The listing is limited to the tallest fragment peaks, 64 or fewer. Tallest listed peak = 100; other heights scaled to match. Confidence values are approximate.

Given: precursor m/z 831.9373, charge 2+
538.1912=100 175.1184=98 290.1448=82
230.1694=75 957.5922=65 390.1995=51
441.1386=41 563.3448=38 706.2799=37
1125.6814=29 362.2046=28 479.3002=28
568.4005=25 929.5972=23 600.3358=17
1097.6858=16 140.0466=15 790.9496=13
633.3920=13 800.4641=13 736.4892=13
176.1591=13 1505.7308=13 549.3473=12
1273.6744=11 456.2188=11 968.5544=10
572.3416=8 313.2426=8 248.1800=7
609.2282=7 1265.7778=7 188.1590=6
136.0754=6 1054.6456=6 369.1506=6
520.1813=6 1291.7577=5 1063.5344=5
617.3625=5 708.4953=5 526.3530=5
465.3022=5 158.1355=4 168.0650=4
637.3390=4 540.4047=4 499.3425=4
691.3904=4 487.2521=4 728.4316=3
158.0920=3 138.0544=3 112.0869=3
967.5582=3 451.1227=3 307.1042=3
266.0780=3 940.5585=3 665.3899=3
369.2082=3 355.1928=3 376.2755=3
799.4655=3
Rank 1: (+229.16)-C(+57.02)PLK(+229.16)PAPC(+47.98)DR - very likely
Error: -2.1 ppm
From protein: Uncharacterized protein (NEMVEDRAFT_v1g11770, A7SBY8)
Location: 41-50
Taxon: Nematostella vectensis
Precursor neutral mass: 1661.860 Da
Residues whose order the peaks leave open: none
Ion assignments: 112.09: imm. R-NH3, 158.09: y1-NH3+, 175.12: y1+, 230.17: tag ion, 290.14: y2+, 362.20: a1+, 390.20: b1+, 441.14: y3+, 487.25: b2+, 520.18: y4-H2O+, 526.35: internal K(+229.16)PA, 538.19: y4+, 563.34: b6++, 568.40: internal PLK(+229.16), 572.34: a3+, 600.34: b3+, 609.23: y5+, 637.34: y9++, 706.28: y6+, 736.49: internal PLK(+229.16)PA, 929.60: a4+, 940.56: b4-NH3+, 957.59: b4+, 1054.65: b5+, 1063.53: y7+, 1097.69: a6+, 1125.68: b6+, 1273.67: y9+

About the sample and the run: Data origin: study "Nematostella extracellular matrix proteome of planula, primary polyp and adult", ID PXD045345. Derived from Nematostella vectensis. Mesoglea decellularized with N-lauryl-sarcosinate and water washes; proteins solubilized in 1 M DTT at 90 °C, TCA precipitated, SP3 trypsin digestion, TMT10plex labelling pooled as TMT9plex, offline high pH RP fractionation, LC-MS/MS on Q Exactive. Conditions of this sample: material: decellularized mesoglea (extracellular matrix). The digesting enzyme was trypsin. Tandem mass spectra were obtained on Q Exactive.